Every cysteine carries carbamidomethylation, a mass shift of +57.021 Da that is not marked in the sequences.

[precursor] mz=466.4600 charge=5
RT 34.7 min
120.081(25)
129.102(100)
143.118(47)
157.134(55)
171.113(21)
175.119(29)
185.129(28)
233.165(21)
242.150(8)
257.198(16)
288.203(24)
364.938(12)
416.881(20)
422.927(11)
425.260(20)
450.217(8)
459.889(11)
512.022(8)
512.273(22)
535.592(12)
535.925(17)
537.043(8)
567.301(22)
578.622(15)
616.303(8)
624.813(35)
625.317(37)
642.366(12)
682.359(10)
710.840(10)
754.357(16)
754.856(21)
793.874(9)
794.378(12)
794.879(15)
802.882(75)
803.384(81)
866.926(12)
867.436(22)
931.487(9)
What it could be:
1. LAVAIKKPSGDDRYNQFHIR	90%
Mass error: +5.9 ppm; Backbone bonds with an ion: 11 of 19; From protein: Interleukin-1 receptor-associated kinase 4 (IRAK4, Q9NWZ3); Protein positions: 35-54; Protein's organism: Homo sapiens; Measured neutral mass: 2327.264 Da; Stretches of unproven order: L1-A2, A4-K6, G10-D11, R13-F17
Peak annotations: 120.08 F immonium | 143.12 AV-CO internal | 157.13 a2+ | 171.11 AV internal | 175.12 y1+ | 185.13 b2+ | 242.15 AVA internal | 257.20 KK internal | 288.20 y2+ | 416.88 y9+++ | 425.26 y3+ | 535.59 y13+++ | 535.93 y13+++ iso1 | 567.30 y8++ | 616.30 y9-NH3++ | 624.81 y9++ | 625.32 y9++ iso1 | 682.36 y17+++ | 710.84 y11++ | 754.36 y12++ | 754.86 y12++ iso1 | 793.87 y13-H2O++ | 794.38 y13-H2O++ iso1 | 794.88 y13-H2O++ iso2 | 802.88 y13++ | 803.38 y13++ iso1 | 866.93 y14++

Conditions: Taxon: Homo sapiens. Peptides were produced with trypsin as the protease. Fragmentation = HCD.